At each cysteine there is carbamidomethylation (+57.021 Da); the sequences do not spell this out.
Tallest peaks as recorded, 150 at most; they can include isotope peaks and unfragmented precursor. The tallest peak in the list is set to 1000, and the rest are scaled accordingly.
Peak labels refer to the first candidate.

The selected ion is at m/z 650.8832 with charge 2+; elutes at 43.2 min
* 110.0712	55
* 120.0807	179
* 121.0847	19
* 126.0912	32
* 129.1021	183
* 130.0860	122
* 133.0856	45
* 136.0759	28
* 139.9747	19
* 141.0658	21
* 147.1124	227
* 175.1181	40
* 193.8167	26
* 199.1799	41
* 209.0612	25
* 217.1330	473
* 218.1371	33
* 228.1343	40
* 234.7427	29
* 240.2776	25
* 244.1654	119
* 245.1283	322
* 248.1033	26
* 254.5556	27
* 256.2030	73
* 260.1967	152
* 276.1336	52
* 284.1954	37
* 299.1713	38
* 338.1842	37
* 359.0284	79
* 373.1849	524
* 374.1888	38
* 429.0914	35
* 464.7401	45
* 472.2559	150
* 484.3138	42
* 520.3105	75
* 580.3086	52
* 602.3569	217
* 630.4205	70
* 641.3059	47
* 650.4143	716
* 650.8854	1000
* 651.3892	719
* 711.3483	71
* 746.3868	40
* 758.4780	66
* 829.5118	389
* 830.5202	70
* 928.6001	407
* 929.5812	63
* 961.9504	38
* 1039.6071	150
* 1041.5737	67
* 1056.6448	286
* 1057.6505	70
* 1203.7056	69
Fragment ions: 147.1124 y1; 260.1967 y2; 630.4205 y5; 758.4780 y6; 829.5118 y7; 1056.6448 y9; 1203.7056 y10; 602.3569 y10++; 245.1283 b2; 373.1849 b3; 472.2559 b4; 464.7401 b8++; 1041.5737 b9; 129.1021 y1-H2O; 130.0860 y1-NH3; 484.3138 y4-H2O; 1039.6071 y9-NH3; 520.3105 y9-NH3++; 217.1330 a2; 650.8854 p++; 228.1343 internal QV; 276.1336 internal FQ; 299.1713 internal QVA; 120.0807 imm F; 121.0847 imm F iso1; 218.1371 a2 iso1; 374.1888 b3 iso1; 651.3892 p++ iso1; 830.5202 y7 iso1; 1057.6505 y9 iso1
Peptide call: PFQVAQKEILK
Chance of being right: 99%
Formula: C61H101N15O16
Calculated mass: 1299.7551 Da
Error: -2.5 ppm
Explained intensity: 72%
Protein: Apoptosis-enhancing nuclease (AEN, Q8WTP8)
Position in protein: 173-183
Order not shown by the fragments: K7-E8

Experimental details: Species: Homo sapiens. Tandem mass spectra were obtained by HCD.